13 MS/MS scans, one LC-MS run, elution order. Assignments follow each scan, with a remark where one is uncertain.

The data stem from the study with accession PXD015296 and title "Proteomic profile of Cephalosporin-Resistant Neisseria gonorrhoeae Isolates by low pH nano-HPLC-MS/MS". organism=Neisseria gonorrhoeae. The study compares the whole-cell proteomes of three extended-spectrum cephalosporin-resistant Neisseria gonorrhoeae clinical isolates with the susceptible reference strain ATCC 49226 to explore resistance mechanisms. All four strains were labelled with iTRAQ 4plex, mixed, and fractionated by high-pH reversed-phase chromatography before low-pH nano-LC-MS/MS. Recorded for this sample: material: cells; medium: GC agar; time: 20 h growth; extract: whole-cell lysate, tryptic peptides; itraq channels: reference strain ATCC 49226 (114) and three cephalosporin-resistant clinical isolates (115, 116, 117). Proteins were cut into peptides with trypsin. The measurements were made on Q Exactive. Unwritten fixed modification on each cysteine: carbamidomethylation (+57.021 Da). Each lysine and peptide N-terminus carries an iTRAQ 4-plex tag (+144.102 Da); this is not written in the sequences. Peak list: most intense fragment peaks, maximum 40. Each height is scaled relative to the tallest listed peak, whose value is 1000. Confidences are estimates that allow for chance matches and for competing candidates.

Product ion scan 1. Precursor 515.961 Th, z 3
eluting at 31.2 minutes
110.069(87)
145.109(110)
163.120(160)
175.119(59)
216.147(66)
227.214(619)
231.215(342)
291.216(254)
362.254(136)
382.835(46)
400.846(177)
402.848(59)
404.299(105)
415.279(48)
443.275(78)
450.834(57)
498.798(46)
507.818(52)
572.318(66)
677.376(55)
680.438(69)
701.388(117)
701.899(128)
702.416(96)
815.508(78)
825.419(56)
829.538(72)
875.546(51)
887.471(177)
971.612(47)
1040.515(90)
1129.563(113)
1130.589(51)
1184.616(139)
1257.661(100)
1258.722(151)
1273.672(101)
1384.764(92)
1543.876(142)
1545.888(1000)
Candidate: KAGYLPEDAK + a sodium ion in place of a proton (+21.982 Da) (site open), 25%; or other, 75%
Matched peaks:
tag ion: 145.109
y1: 291.216
y2: 362.254
y8-H2O: 1040.515
y9: 1129.563
b8: 1184.616

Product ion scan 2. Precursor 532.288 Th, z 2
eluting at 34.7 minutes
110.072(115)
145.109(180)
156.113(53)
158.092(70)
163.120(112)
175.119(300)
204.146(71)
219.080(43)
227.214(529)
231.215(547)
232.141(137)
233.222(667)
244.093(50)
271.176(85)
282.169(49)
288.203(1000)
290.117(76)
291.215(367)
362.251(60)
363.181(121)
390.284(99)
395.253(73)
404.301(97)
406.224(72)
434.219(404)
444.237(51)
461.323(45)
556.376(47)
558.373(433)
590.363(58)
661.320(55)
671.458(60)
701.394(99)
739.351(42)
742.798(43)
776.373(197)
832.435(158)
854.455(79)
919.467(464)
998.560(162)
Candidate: SMAVQDIR, 98%
Mods: only the fixed ones; Backbone bonds with an ion: 5 of 7
Matched peaks:
tag ion: 145.109
y1-NH3: 158.092
y1: 175.119
a1: 204.146
b1: 232.141
y2-NH3: 271.176
y2: 288.203
b2: 363.181
a3: 406.224
b3: 434.219
y6: 701.394
b6: 776.373
y7: 832.435

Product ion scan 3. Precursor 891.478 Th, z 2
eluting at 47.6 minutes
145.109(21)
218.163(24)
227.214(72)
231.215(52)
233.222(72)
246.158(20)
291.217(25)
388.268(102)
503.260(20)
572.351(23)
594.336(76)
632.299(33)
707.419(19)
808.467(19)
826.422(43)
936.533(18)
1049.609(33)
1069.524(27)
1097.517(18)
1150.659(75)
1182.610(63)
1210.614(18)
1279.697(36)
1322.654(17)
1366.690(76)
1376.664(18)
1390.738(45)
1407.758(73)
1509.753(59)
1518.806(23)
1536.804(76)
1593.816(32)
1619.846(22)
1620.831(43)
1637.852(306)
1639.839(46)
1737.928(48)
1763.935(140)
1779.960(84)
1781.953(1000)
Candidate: unknown

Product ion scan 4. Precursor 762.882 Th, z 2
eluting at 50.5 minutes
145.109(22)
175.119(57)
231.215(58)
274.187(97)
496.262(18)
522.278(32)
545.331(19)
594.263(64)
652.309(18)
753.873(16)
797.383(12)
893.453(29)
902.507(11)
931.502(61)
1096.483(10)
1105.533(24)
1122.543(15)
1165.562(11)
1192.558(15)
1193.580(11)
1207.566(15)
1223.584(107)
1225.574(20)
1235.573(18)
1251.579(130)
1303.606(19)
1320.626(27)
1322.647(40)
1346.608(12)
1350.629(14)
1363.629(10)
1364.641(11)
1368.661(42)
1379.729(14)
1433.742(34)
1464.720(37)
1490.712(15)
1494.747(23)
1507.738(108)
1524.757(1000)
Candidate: QSPDVVCIGEVR and a sodium ion in place of a proton (+21.982 Da), position not fixed by the fragments, 40%; or other, 60%
Matched peaks:
tag ion: 145.109
y1: 175.119
y2: 274.187
b4: 594.263
prec-H2O++: 753.873
y8: 931.502
b9: 1122.543
y10: 1165.562
a10: 1223.584
y11-NH3: 1235.573
b10: 1251.579
prec: 1524.757

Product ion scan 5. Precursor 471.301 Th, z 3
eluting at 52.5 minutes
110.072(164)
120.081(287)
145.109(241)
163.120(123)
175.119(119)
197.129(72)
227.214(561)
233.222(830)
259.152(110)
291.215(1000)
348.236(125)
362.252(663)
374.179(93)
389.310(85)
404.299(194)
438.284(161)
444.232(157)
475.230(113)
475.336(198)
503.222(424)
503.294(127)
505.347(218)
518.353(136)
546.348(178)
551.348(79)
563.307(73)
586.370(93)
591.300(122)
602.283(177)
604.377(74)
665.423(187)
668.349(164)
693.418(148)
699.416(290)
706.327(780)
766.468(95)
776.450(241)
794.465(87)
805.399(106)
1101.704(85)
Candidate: KEFTITLK, 99%
Mods: only the fixed ones; Backbone bonds with an ion: 6 of 7
Matched peaks:
imm F: 120.081
tag ion: 145.109
y1: 291.215
a1: 389.310
y2: 404.299
y3: 505.347
a2: 518.353
b2: 546.348
a3: 665.423
b3: 693.418
a4: 766.468
b4-H2O: 776.450
b4: 794.465

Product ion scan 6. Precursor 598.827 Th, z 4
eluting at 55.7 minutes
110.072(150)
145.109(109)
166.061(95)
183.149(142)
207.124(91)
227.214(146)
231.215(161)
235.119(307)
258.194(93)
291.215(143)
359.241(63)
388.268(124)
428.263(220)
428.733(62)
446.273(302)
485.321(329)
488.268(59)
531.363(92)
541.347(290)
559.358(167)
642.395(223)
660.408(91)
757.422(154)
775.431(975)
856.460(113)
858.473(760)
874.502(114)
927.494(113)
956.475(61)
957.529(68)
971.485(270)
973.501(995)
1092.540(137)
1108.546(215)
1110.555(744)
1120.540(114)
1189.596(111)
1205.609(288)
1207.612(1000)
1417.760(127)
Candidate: ITSITDVTPLPHN(deam)GCRPPK, 99%
Mods: deamidation on N13; Backbone bonds with an ion: 15 of 18
Matched peaks:
imm H: 110.072
tag ion: 145.109
int(PH-CO): 207.124
int(PH): 235.119
b1: 258.194
y1: 291.215
b2: 359.241
y2: 388.268
b3-H2O: 428.263
b3: 446.273
y3: 485.321
a4: 531.363
b4-H2O: 541.347
b4: 559.358
b5-H2O: 642.395
b5: 660.408
b6-H2O: 757.422
b6: 775.431
y6: 858.473
b7: 874.502
y7-NH3: 956.475
b8-H2O: 957.529
y7: 973.501
y8: 1110.555
y9: 1207.612
y11: 1417.760

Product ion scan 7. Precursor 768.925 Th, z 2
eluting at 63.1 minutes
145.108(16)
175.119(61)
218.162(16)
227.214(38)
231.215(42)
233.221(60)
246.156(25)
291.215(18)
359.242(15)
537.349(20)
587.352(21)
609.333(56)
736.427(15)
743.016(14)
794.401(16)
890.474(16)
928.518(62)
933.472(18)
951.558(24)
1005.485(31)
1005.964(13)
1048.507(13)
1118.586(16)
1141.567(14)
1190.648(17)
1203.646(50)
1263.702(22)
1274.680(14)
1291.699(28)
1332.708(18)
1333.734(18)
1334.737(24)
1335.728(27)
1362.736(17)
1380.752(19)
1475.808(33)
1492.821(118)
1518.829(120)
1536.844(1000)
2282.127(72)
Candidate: TLLDTVAVPNTAR and a sodium ion in place of a proton (+21.982 Da), position not fixed by the fragments, 40%; or other, 60%
Matched peaks:
tag ion: 145.108
y1: 175.119
a1: 218.162
b1: 246.156
b2: 359.242
b4: 609.333
y9: 928.518
y10-NH3: 1048.507
b10: 1190.648
a11: 1263.702
b11-NH3: 1274.680
b11: 1291.699
a12: 1334.737
b12: 1362.736
prec: 1536.844

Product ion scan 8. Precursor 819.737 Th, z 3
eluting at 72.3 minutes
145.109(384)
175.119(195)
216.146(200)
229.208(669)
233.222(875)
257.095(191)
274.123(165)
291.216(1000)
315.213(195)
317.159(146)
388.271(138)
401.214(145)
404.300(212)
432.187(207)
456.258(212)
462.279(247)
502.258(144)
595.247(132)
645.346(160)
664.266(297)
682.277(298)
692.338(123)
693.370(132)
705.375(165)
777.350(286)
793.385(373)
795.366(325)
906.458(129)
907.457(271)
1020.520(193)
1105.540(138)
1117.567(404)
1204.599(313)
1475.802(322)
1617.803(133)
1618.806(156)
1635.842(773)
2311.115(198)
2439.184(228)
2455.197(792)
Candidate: GN(deam)DYSILNTESPNLTYQPER as its M+1 isotope, 90%
Mods: deamidation on N2; Backbone bonds with an ion: 12 of 19
Matched peaks:
tag ion: 145.109
y1: 175.119
b2: 317.159
y3: 401.214
b3: 432.187
b4: 595.247
b5-H2O: 664.266
b5: 682.277
y5: 692.338
b6-H2O: 777.350
y6: 793.385
b6: 795.366
y8: 1020.520
b9-H2O: 1105.540
y9: 1117.567
y10: 1204.599

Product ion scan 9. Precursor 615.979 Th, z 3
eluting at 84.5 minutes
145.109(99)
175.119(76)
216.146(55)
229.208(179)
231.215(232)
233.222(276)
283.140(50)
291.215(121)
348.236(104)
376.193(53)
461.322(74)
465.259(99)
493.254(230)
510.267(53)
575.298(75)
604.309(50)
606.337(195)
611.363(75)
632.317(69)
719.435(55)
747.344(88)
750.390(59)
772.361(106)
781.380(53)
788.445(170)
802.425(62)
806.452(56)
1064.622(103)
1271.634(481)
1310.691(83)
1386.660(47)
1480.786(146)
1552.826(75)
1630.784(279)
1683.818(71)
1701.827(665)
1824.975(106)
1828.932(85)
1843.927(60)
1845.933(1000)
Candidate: unassigned

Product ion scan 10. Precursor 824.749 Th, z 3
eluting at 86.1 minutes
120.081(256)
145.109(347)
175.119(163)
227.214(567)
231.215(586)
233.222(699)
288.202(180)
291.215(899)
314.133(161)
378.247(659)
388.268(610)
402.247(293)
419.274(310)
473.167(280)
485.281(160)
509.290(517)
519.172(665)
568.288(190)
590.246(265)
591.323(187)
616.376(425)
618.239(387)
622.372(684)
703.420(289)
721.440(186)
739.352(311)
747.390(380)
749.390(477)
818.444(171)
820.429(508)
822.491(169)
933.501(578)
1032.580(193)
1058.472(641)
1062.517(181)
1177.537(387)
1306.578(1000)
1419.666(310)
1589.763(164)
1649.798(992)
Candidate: LGSTLSN(deam)DEDEITETVLMSK as its M+1 isotope, 90%
Mods: deamidation on N7; Backbone bonds with an ion: 14 of 19
Matched peaks:
tag ion: 145.109
y1: 291.215
y2: 378.247
b3: 402.247
b4-H2O: 485.281
y3: 509.290
b5: 616.376
y4: 622.372
b6: 703.420
y5: 721.440
b7: 818.444
y6: 822.491
b9: 1062.517
b10: 1177.537
b11: 1306.578
b12: 1419.666

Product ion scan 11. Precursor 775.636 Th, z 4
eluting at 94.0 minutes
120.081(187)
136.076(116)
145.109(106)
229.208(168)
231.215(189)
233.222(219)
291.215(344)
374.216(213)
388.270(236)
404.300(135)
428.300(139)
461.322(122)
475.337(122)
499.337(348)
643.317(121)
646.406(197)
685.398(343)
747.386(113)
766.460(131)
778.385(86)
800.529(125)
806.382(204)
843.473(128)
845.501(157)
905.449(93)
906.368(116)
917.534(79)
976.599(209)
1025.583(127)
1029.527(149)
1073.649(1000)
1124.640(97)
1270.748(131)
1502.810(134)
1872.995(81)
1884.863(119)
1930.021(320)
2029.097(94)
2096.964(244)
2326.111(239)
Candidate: LGIAFQAASPDFDETPMLGESAPQTALR and a sodium ion in place of a proton (+21.982 Da), position not fixed by the fragments, 40%; or other, 60%
Matched peaks:
imm F: 120.081
tag ion: 145.109
b3: 428.300
b4: 499.337
b5: 646.406
y6: 685.398
y8: 843.473
b7: 845.501
y10: 1029.527
y17: 1884.863
y19: 2096.964
b21-H2O: 2326.111

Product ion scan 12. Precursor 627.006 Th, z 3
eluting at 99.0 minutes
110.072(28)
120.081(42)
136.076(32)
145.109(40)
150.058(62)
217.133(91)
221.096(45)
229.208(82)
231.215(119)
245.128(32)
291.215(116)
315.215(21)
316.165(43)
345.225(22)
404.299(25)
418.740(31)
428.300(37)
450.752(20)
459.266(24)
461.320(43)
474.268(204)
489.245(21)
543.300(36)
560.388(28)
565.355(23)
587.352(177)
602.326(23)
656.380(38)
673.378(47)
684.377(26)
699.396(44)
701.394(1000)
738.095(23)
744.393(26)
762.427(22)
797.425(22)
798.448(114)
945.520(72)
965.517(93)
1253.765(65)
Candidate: ESQIAALLEGWNMK as its M+1 isotope, 55%; or other, 45%
Matched peaks:
tag ion: 145.109
y1: 291.215
b3: 489.245
b4: 602.326
b6: 744.393

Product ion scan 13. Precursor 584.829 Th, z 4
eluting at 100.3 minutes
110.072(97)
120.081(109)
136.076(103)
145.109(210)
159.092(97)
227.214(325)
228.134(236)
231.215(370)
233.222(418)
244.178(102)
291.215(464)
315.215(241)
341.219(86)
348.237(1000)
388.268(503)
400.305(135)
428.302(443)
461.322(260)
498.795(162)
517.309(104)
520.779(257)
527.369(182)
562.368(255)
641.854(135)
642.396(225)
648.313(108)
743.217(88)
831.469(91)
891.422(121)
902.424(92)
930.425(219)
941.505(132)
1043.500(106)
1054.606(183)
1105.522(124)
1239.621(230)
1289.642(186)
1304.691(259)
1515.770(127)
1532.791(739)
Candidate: VAIVDGQNLLDLDIETLGK with a sodium ion in place of a proton (+21.982 Da); the site is not settled, 90%
Matched peaks:
tag ion: 145.109
int(NL): 228.134
b1: 244.178
y1: 291.215
b2: 315.215
int(NLL): 341.219
y2: 348.237
a3: 400.305
b3: 428.302
y3: 461.322
b4: 527.369
y4: 562.368
y10++: 641.854
b5: 642.396
b9: 1054.606
b13-NH3: 1515.770